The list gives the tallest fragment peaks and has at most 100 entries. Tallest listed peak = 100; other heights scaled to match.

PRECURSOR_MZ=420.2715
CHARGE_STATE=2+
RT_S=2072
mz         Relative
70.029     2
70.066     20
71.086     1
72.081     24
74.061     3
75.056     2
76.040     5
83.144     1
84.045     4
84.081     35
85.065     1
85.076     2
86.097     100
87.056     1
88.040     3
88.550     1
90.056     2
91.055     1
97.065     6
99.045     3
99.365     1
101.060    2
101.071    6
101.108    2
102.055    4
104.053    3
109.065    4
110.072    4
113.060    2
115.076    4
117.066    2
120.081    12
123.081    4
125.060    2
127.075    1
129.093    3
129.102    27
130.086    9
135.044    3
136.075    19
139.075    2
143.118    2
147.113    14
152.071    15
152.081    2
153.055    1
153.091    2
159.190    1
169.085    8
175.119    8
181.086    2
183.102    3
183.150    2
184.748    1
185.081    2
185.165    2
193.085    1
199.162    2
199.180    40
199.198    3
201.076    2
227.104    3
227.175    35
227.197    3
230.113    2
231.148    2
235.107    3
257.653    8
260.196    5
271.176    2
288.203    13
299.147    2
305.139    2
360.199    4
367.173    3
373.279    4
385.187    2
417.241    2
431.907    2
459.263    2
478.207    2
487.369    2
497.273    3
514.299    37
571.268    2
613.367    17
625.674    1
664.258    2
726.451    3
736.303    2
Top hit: LLVPELR
Confidence: 0.99
Lower-ranked matches: nothing close
Mods: none
Theoretical neutral mass: 838.5276 Da
Precursor error: +1.0 ppm
Explained intensity: 52%
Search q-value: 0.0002
Protein: Arginine biosynthesis bifunctional protein ArgJ (argJ, B0MCF9)
Location: 133-139
Ions assigned: imm. L/I 86.10, a2 199.18, y4 514.30, b2 227.18, imm. V 72.08, imm. P 70.07, y5 613.37, y2 288.20, y4++ 257.65, y1 175.12, imm. E 102.06, imm. E-H2O 84.05, y4-NH3 497.27, y6 726.45, int PE 227.10, y2-NH3 271.18, y3 417.24

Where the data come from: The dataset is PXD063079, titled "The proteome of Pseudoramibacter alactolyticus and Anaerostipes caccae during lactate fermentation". The study's record names Anaerostipes caccae and Pseudoramibacter alactolyticus. Sample conditions: material: cells; time: mid-exponential phase. Cleavage enzyme: trypsin. For these measurements the instrument was Q Exactive and fragmentation was done by HCD.